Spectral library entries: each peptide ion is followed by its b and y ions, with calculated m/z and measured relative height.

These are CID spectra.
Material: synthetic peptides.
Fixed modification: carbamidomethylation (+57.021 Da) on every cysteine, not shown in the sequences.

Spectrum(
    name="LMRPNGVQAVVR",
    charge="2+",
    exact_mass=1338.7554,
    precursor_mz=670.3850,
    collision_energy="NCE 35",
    mz=[939.537, 1165.651, 401.233, 1066.583, 967.514, 484.261, 548.323, 896.477, 470.272, 728.441, 373.256, 533.795, 572.352, 768.419, 384.713, 613.843, 842.484, 444.293, 448.742, 612.329, 245.132, 583.329, 274.187],
    y=[999, 210, 190, 140, 110, 100, 70, 70, 60, 60, 50, 50, 50, 50, 40, 40, 40, 30, 30, 30, 20, 20, 10],
    assignment=["y9", "b11", "b3", "b10", "b9", "b9++", "y10++", "b8", "y9++", "y7", "y3", "b10++", "y5", "b7", "b7++", "y11++", "y8", "y4", "b8++", "b5", "b2", "b11++", "y2"]
)

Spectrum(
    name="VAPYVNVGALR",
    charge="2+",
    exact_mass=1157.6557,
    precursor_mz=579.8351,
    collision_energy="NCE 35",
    mz=[494.782, 530.297, 988.557, 416.262, 629.373, 728.441, 743.409],
    y=[999, 40, 40, 20, 20, 10, 10],
    assignment=["y9++", "b5", "y9", "y4", "y6", "y7", "b7"]
)

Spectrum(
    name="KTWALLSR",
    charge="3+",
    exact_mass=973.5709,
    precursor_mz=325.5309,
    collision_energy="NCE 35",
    mz=[375.235, 487.266, 357.221, 262.151, 300.679, 488.319, 600.350, 188.121, 244.663, 230.150, 175.119, 280.182, 373.221, 400.737, 423.745],
    y=[999, 669, 400, 390, 320, 270, 250, 200, 180, 120, 40, 20, 20, 20, 20],
    assignment=["y3", "b4", "b6++", "y2", "b5++", "y4", "b5", "y3++", "y4++", "b2", "y1", "y5++", "y6++", "b7++", "y7++"]
)

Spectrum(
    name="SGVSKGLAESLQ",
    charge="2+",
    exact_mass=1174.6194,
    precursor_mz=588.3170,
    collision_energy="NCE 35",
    mz=[1029.557, 829.441, 629.362, 547.272, 700.399, 347.193, 476.235, 916.473, 932.505, 717.378, 516.278, 459.256, 515.282, 260.160, 331.161, 458.740, 845.473, 244.129, 1031.573, 466.756, 660.356, 544.801],
    y=[999, 639, 460, 350, 340, 230, 210, 200, 180, 130, 120, 100, 100, 90, 80, 80, 50, 30, 30, 20, 20, 10],
    assignment=["b11", "b9", "b7", "y5", "b8", "y3", "y4", "b10", "y9", "y7", "b6", "b5", "b11++", "y2", "b4", "b10++", "y8", "b3", "y10", "y9++", "y6", "y11++"]
)

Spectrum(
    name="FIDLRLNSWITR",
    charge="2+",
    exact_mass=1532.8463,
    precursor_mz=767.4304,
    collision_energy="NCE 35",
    mz=[579.841, 889.489, 758.456, 637.354, 776.405, 1258.694, 376.187, 523.299, 645.372, 662.362, 872.499, 1145.610, 1359.742, 575.330],
    y=[999, 80, 50, 30, 30, 30, 20, 20, 20, 20, 20, 20, 20, 10],
    assignment=["y9++", "y7", "b6", "y10++", "y6", "b10", "b3", "y8++", "b5", "y5", "b7", "b9", "b11", "y4"]
)

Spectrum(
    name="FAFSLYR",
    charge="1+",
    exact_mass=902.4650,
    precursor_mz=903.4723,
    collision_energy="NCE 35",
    mz=[538.298, 566.297, 451.266, 685.367, 729.361, 453.213, 756.404, 366.181, 338.182],
    y=[999, 921, 640, 593, 531, 390, 265, 172, 140],
    assignment=["y4", "b5", "y3", "y5", "b6", "b4", "y6", "b3", "y2"]
)

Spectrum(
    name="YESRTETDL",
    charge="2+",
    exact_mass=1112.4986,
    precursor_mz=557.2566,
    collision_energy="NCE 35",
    mz=[491.709, 821.400, 293.113, 867.384, 766.337, 982.411, 247.129, 348.177, 536.246, 434.196, 637.294, 734.368, 950.443, 380.145, 383.672, 477.219, 578.267, 475.725],
    y=[999, 689, 330, 270, 260, 200, 140, 90, 80, 40, 40, 40, 30, 20, 20, 20, 20, 10],
    assignment=["b8++", "y7", "b2", "b7", "b6", "b8", "y2", "y3", "b4", "b7++", "b5", "y6", "y8", "b3", "b6++", "y4", "y5", "y8++"]
)

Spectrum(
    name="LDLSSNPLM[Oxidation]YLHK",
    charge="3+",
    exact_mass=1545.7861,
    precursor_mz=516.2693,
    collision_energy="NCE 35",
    mz=[659.845, 717.358, 603.303, 559.787, 560.319, 229.118, 342.202, 459.249],
    y=[999, 220, 160, 100, 90, 80, 20, 20],
    assignment=["y11++", "y12++", "y10++", "y9++", "y4", "b2", "b3", "y7++"]
)

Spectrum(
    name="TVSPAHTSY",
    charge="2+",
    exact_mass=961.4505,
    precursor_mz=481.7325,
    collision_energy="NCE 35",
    mz=[762.342, 201.123, 675.310, 381.674, 288.155, 182.081, 781.384, 391.196],
    y=[999, 300, 170, 150, 90, 30, 30, 20],
    assignment=["y7", "b2", "y6", "y7++", "b3", "y1", "b8", "b8++"]
)